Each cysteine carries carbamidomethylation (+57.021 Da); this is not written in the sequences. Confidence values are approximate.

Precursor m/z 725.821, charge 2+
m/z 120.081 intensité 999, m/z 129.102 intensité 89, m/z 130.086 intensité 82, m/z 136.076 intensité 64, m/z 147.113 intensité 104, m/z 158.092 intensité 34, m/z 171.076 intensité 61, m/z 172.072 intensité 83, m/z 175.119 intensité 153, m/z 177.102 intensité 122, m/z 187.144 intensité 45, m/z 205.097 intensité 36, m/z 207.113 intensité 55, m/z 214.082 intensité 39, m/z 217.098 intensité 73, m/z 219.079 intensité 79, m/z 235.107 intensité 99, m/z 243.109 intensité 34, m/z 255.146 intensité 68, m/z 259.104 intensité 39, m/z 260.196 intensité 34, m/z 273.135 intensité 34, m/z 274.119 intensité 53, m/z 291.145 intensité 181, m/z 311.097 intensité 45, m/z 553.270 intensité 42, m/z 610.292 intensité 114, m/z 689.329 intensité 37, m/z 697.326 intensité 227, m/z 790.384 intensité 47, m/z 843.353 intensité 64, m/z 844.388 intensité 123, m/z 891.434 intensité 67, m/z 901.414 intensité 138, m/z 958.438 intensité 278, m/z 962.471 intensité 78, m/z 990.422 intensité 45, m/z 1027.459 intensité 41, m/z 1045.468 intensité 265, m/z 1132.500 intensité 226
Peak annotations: y1+ at 175.119 | y6+ at 790.384 | y7+ at 891.434 | y8+ at 962.471 | y1-NH3+ at 158.092 | a2+ at 219.079 | int GGQ at 243.109 | imm F at 120.081
Interpretation: DMGGQATTHEFTR - 90%
Chemical formula: C59H91N19O22S; Explained intensity: 33%; Protein match: Isocitrate dehydrogenase [NAD] subunit 1, mitochondrial (IDH1, A0A229WE94); Position in protein: 364-376; Order not shown by the fragments: D1-Q5, T8-T12

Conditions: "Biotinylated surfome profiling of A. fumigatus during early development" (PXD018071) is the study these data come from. Origin (species): Aspergillus fumigatus CEA10. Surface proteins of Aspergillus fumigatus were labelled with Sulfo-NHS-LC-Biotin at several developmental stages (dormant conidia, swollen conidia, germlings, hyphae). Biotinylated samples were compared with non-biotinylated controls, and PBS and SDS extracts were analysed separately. Sample details: strain: CEA10; extract: SDS buffer extract. Proteolysis was carried out with trypsin. MS/MS acquired on Q Exactive HF.